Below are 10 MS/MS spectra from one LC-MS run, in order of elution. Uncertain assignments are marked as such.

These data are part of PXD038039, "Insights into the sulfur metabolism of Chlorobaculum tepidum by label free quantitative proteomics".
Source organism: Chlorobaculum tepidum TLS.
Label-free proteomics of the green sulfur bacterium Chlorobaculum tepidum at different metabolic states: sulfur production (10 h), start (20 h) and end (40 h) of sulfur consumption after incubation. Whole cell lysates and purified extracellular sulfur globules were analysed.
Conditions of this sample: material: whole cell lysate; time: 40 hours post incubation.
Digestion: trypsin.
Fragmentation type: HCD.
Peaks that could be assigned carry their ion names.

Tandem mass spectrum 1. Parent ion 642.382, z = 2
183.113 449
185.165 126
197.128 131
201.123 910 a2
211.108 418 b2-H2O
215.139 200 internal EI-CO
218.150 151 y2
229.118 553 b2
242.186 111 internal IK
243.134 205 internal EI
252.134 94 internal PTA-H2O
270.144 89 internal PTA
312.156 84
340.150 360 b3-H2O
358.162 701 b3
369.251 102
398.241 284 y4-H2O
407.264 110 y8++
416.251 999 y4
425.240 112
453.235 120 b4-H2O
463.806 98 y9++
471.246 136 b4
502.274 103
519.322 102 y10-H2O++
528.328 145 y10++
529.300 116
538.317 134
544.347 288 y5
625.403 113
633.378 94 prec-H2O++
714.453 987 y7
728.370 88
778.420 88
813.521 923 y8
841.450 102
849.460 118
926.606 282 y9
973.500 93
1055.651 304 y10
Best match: EVEIVGIKPTAK
Probability correct: 99%
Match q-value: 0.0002
Order not fixed by the main ion series: E1-V2, G6-I7, P9-T10, A11-K12

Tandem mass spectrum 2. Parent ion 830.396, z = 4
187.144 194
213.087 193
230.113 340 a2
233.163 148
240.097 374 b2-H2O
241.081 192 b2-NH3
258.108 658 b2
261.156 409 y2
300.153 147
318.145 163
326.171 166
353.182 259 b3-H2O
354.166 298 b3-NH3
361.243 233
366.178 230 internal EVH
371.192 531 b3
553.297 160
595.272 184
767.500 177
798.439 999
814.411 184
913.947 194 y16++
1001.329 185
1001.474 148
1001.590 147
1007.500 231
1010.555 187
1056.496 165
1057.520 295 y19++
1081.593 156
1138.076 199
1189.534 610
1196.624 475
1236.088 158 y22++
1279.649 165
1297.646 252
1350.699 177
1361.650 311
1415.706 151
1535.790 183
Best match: QEIFSTAADNQTSVEVHVLQ(+0.98)GERPM(+15.99)ASDNK
Probability correct: 15%
Other possibilities: QEIFSTAADNQTSVEVHVLQGERPM(+15.99)ASDNK with an M+1 precursor (10%); QEIFSTAADN(+0.98)QTSVEVHVLQGERPM(+15.99)ASDNK (5%)

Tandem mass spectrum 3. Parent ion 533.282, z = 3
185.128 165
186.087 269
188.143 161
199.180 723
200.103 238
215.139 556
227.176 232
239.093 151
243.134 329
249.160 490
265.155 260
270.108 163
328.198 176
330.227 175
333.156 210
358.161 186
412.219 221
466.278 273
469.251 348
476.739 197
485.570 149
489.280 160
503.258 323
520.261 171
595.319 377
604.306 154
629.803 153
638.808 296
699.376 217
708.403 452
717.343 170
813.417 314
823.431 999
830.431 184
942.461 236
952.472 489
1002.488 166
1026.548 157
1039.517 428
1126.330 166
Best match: no reliable match

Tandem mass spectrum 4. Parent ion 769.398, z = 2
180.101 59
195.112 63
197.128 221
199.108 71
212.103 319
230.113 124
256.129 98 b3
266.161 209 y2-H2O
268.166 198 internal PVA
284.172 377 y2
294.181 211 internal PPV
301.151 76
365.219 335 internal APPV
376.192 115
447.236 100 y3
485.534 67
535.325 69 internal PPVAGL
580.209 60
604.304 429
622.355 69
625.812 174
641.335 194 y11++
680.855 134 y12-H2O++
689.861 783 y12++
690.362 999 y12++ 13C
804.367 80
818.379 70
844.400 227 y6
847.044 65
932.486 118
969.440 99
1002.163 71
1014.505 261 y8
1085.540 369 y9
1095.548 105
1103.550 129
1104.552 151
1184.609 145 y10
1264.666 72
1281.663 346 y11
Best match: SAPPVAGLSYFYHK with an M+1 precursor
Probability correct: 99%
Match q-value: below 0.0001
Order not fixed by the main ion series: S1-A2, G7-L8, S9-F11, H13-K14

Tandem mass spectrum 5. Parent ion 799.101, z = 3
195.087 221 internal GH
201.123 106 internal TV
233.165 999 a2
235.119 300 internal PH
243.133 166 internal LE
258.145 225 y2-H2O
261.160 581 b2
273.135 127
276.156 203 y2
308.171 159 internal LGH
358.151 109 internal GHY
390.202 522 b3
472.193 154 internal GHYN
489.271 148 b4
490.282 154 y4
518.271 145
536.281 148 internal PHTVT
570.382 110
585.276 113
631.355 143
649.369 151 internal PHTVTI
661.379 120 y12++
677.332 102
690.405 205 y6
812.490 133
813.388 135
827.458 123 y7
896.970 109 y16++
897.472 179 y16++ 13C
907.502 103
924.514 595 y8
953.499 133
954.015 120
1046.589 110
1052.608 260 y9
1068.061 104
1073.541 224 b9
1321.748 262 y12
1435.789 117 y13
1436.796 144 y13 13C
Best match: FLEVLGHYNPTAKPHTVTIEK with an M+1 precursor
Probability correct: 99%
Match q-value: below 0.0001
Order not fixed by the main ion series: F1-L2, G6-Y8, P10-A12, T16-V17, T18-I19, E20-K21

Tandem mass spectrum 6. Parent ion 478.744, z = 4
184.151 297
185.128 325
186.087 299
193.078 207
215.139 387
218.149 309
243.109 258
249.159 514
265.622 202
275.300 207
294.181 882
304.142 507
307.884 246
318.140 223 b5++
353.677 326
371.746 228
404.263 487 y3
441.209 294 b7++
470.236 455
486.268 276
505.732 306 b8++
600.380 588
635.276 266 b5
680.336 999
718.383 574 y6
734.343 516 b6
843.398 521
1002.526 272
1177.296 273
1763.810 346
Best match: RLDPEVFEAIANETKR with an aluminium ion in place of three protons (+23.958 Da) (unlocalised)
Probability correct: 40%

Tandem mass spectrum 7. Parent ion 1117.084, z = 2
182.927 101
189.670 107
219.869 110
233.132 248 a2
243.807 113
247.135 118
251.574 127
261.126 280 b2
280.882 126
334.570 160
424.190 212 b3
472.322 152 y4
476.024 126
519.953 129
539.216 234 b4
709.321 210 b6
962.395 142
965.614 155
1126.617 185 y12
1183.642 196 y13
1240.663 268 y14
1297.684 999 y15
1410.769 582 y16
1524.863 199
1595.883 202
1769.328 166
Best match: M(+15.99)LYDVAIIGGGPSGAAAAEILAR with an M+1 precursor
Probability correct: 90%
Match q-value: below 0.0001
Order not fixed by the main ion series: M1-L2, V5-A6, P12-E19, I20-R23

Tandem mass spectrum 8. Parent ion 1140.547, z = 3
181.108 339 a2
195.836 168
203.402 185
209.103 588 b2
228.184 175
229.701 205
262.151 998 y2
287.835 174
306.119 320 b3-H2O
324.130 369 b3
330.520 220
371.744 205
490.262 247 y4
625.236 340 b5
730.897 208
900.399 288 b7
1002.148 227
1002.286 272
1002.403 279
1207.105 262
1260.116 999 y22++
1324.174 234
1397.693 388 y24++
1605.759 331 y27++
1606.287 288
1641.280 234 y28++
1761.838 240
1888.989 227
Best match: HADWDFKPVSEIGRPFTEAEQ(+0.98)QIMDIDSR with an M+1 precursor
Probability correct: 45%
Other possibilities: HADWDFKPVSEIGRPFTEAEQQ(+0.98)IMDIDSR with an M+1 precursor (45%)

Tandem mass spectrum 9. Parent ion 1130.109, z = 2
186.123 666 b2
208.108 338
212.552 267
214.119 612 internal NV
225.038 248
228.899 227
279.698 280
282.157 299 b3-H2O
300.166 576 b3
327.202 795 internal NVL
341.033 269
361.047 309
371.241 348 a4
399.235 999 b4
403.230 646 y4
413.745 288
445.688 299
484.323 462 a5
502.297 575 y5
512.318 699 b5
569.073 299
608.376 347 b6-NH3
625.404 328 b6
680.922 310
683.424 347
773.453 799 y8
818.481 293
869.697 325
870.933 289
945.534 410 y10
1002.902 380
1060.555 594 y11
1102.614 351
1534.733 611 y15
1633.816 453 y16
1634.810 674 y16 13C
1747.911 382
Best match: GKNVLLVDDMIDTAGTIVNAAK with an M+1 precursor
Probability correct: 99%
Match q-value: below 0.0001
Order not fixed by the main ion series: G1-K2, D8-I11, T13-A14, G15-I17, N19-K22

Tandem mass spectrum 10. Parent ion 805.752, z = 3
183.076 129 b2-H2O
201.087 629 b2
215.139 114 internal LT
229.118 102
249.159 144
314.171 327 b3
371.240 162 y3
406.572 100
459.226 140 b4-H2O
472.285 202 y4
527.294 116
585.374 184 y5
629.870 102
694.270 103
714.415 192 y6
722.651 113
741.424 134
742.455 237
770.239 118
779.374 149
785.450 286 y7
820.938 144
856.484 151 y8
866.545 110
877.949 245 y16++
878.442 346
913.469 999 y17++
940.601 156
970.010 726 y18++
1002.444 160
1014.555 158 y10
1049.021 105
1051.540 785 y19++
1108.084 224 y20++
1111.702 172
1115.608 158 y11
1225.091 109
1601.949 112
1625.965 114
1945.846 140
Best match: EALYIADEIFLTGTAAEITPVR plus a sodium ion in place of a proton (+21.982 Da), site not determined
Probability correct: 90%